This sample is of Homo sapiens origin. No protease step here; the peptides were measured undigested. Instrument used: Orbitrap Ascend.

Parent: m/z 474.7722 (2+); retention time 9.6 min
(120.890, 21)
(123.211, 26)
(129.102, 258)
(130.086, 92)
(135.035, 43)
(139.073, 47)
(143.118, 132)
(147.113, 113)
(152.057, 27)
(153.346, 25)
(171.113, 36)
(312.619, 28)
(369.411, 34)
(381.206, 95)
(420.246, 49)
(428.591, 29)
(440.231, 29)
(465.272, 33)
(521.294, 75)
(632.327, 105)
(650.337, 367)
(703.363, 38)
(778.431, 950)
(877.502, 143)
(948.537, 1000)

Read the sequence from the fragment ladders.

The precursor ion at m/z 474.7722 carries charge 2+, so its neutral mass is 947.530 Da.

y series, C-terminal residue first, counted from water plus a proton (19.018):
y1 147.113: +128.095 = K
y(n) 420.246: +273.133 = unidentified residues
y(n) 521.294: +101.048 = T
y(n) 650.337: +129.043 = E
y(n) 778.431: +128.094 = K
y(n) 877.502: +99.071 = V
Whole peptide (MH+) minus the last y ion: 71.04 = A

b ions, from the N-terminus, starting at a proton (1.007):
b2 171.113: +170.106 = possibly A + V, or G + L/I
b(n) 703.363: +532.250 = unidentified residues
Delta mass, final b ion to full peptide (MH+ minus water): 227.16 = possibly K + V

Across the two ladders, b 703.363 to the complement of y 420.246: 174.06 = possibly A + C, or S + S
Across the two ladders, b 703.363 to the complement of y 147.113: 99.07 = V

Combined: AVKET[gap 174.06]VK. These steps give only the mass of each gap.

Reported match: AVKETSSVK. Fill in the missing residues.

- SS: calculated 174.064, observed 174.06
Total: 947.529 Da calculated, 947.530 Da from the precursor.

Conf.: 99%
Annotation: y_1 (147.113); y_4 (420.246); y_5 (521.294); y_6 (650.337); y_7 (778.431); y_8 (877.502); b_2 (171.113); b_7 (703.363); y_1-H2O (129.102); y_1-NH3 (130.086); y_6-H2O (632.327); y_7-NH3^2 (381.206); a_2 (143.118); parent (948.537)